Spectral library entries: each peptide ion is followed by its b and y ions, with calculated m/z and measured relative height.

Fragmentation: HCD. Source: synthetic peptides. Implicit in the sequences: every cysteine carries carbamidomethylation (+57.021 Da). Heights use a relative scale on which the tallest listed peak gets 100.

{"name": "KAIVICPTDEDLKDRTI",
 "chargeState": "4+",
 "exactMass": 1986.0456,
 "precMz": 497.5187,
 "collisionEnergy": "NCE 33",
 "data": [[651.83,100.0,"y11²⁺"],[525.38,71.0,"b5"],[412.29,64.0,"b4"],[603.30,28.0,"y10²⁺"],[504.28,19.0,"y4"],[632.37,17.0,"y5"],[313.22,16.0,"b3"],[552.78,15.0,"y9²⁺"],[373.23,14.0,"y6²⁺"],[745.46,13.0,"y6"],[389.25,11.0,"y3"],[434.89,10.0,"y11³⁺"],[1104.55,10.0,"y9"],[495.27,8.0,"y8²⁺"],[860.48,8.0,"y7"],[989.53,7.0,"y8"],[1205.60,7.0,"y10"],[132.10,6.0,"y1"],[731.85,6.0,"y12²⁺"],[316.69,4.0,"y5²⁺"],[685.41,4.0,"b6"],[200.14,3.0,"b2"],[430.75,3.0,"y7²⁺"],[488.23,3.0,"y12³⁺"],[233.15,2.0,"y2"],[263.19,2.0,"b5²⁺"]]}

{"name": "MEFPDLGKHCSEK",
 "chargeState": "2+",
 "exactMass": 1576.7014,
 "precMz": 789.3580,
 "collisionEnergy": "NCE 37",
 "data": [[261.09,100.0,"b2"],[660.28,51.0,"y5"],[1170.56,38.0,"y10"],[845.39,28.0,"y7"],[958.48,28.0,"y8"],[585.78,25.0,"y10²⁺"],[523.22,23.0,"y4"],[147.11,19.0,"y1"],[1073.50,16.0,"y9"],[363.19,12.0,"y3"],[537.26,12.0,"y9²⁺"],[479.74,11.0,"y8²⁺"],[408.16,10.0,"b3"],[659.32,9.0,"y11²⁺"]]}

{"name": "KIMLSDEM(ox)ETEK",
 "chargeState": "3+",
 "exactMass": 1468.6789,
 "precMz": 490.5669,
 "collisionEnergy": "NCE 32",
 "data": [[506.25,100.0,"y4"],[653.28,80.7,"y5"],[373.23,77.2,"b3"],[147.11,75.4,"y1"],[486.31,75.4,"b4"],[688.37,75.4,"b6"],[377.20,73.7,"y3"],[276.16,35.1,"y2"],[782.32,31.6,"y6"],[897.35,28.1,"y7"],[817.41,26.3,"b7"],[242.19,22.8,"b2"],[573.34,19.3,"b5"],[984.38,14.0,"y8"],[327.14,10.5,"y5²⁺"],[287.18,3.5,"b5²⁺"],[449.18,3.5,"y7²⁺"],[391.67,1.8,"y6²⁺"],[409.21,1.8,"b7²⁺"],[964.45,1.8,"b8"],[1097.47,1.8,"y9"]]}

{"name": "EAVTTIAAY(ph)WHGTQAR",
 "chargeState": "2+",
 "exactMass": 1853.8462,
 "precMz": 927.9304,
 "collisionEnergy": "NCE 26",
 "data": [[1240.53,100.0,"y10"],[1169.49,58.0,"y9"],[778.36,53.0,"y13²⁺"],[1098.45,38.0,"y8"],[532.28,31.0,"y5"],[855.42,28.0,"y7"],[827.89,26.0,"y14²⁺"],[669.34,24.0,"y6"],[1353.61,20.0,"y11"],[727.83,17.0,"y12²⁺"],[1555.71,17.0,"y13"],[300.16,8.0,"b3"],[620.77,8.0,"y10²⁺"],[1454.66,8.0,"y12"],[201.09,7.0,"b2"],[502.25,7.0,"b5"],[401.20,6.0,"b4"],[615.33,5.0,"b6"],[175.12,4.0,"y1"]]}

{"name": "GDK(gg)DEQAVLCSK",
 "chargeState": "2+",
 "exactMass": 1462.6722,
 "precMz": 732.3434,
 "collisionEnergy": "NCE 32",
 "data": [[507.26,100.0,"y4"],[394.18,96.0,"y3"],[1049.49,59.0,"y9"],[677.37,53.0,"y6"],[234.14,43.0,"y2"],[606.33,39.0,"y5"],[934.47,39.0,"y8"],[415.19,33.0,"b3"],[805.42,24.0,"y7"],[646.32,15.0,"y10²⁺"],[530.22,12.0,"b4"],[147.11,11.0,"y1"],[858.36,10.0,"b7"],[957.43,9.0,"b8"],[703.83,8.0,"y11²⁺"],[659.26,6.0,"b5"],[1070.51,6.0,"b9"],[787.32,4.0,"b6"],[173.06,2.0,"b2"],[1230.54,2.0,"b10"],[1291.63,2.0,"y10"],[429.68,1.0,"b7²⁺"]]}

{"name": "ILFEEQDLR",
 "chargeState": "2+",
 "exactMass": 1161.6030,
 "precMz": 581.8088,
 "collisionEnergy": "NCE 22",
 "data": [[936.44,100.0,"y7"],[227.18,50.0,"b2"],[468.72,41.0,"y7²⁺"],[789.37,23.0,"y6"],[660.33,15.0,"y5"],[525.27,11.0,"y8²⁺"],[288.20,10.0,"y2"],[1049.53,10.0,"y8"],[374.24,7.0,"b3"],[531.29,6.0,"y4"],[875.41,6.0,"b7"],[503.29,4.0,"b4"],[403.23,3.0,"y3"],[175.12,2.0,"y1"],[632.33,2.0,"b5"],[760.39,1.0,"b6"]]}

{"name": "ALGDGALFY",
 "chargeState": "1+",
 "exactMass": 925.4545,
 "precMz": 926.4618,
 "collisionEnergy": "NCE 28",
 "data": [[485.24,100.0,"b6"],[598.32,70.0,"b7"],[414.20,67.0,"b5"],[745.39,36.0,"b8"],[742.34,34.0,"y7"],[329.15,29.0,"y2"],[357.18,25.0,"b4"],[185.13,16.0,"b2"],[242.15,13.0,"b3"],[442.23,10.0,"y3"],[685.32,7.0,"y6"],[855.42,4.0,"y8"],[513.27,3.0,"y4"],[182.08,2.0,"y1"]]}

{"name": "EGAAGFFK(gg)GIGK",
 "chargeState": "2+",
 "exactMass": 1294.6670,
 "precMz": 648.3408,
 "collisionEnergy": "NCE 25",
 "data": [[967.54,100.0,"y8"],[763.45,54.0,"y6"],[204.13,47.0,"y2"],[374.24,36.0,"y4"],[1038.57,32.0,"y9"],[519.79,30.0,"y9²⁺"],[910.51,30.0,"y7"],[258.11,29.0,"b3"],[616.38,26.0,"y5"],[555.31,21.0,"y10²⁺"],[484.27,15.0,"y8²⁺"],[1092.55,15.0,"b10"],[329.15,12.0,"b4"],[922.44,12.0,"b8"],[583.82,11.0,"y11²⁺"],[147.11,10.0,"y1"],[187.07,10.0,"b2"],[317.22,6.0,"y3"],[533.24,5.0,"b6"],[1109.61,5.0,"y10"],[1149.57,5.0,"b11"],[386.17,4.0,"b5"],[455.76,4.0,"y7²⁺"],[680.30,4.0,"b7"],[979.46,3.0,"b9"],[382.23,2.0,"y6²⁺"]]}

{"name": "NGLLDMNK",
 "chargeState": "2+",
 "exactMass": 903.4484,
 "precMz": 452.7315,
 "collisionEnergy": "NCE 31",
 "data": [[620.31,100.0,"y5"],[507.22,58.0,"y4"],[172.07,48.0,"b2"],[285.16,39.0,"b3"],[392.20,35.0,"y3"],[261.16,28.0,"y2"],[790.41,19.0,"y7"],[733.39,17.0,"y6"],[147.11,10.0,"y1"],[310.66,4.0,"y5²⁺"],[398.24,1.0,"b4"]]}

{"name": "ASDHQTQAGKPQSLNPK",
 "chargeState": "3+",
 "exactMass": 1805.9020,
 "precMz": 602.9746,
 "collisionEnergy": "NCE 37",
 "data": [[783.44,100.0,"y7"],[244.17,72.0,"y2"],[392.22,44.0,"y7²⁺"],[539.22,34.0,"b5"],[558.32,34.0,"y5"],[640.27,22.0,"b6"],[768.33,22.0,"b7"],[839.36,21.0,"b8"],[411.16,20.0,"b4"],[896.39,19.0,"b9"],[686.38,17.0,"y6"],[358.21,16.0,"y3"],[147.11,14.0,"y1"],[968.55,8.0,"y9"],[1024.48,8.0,"b10"],[1039.59,7.0,"y10"],[384.67,6.0,"b7²⁺"],[471.29,6.0,"y4"],[634.85,5.0,"y12²⁺"],[159.08,4.0,"b2"],[767.41,4.0,"y14²⁺"],[782.38,4.0,"b15²⁺"],[911.53,4.0,"y8"],[456.27,3.0,"y8²⁺"],[520.30,3.0,"y10²⁺"],[698.88,3.0,"y13²⁺"],[320.64,2.0,"b6²⁺"],[561.27,2.0,"b11²⁺"],[584.33,2.0,"y11²⁺"],[668.82,2.0,"b13²⁺"],[824.92,2.0,"y15²⁺"],[1268.70,2.0,"y12"]]}

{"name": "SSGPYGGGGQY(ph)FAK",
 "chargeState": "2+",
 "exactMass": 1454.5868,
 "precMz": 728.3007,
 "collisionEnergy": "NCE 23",
 "data": [[641.27,100.0,"y12²⁺"],[612.76,64.0,"y11²⁺"],[964.39,44.0,"y9"],[907.37,23.0,"y8"],[850.35,13.0,"y7"],[492.21,9.0,"b5"],[684.78,8.0,"y13²⁺"],[1127.46,8.0,"y10"],[793.33,7.0,"y6"],[147.11,6.0,"y1"],[365.22,5.0,"y3"],[549.23,5.0,"b6"],[218.15,4.0,"y2"],[608.25,4.0,"y4"],[606.25,3.0,"b7"],[1224.51,3.0,"y11"],[1309.49,3.0,"b13"],[329.15,2.0,"b4"],[564.23,2.0,"y10²⁺"],[663.27,2.0,"b8"],[1091.38,2.0,"b11"],[1238.45,2.0,"b12"],[1281.53,2.0,"y12"],[720.29,1.0,"b9"],[736.31,1.0,"y5"],[848.35,1.0,"b10"]]}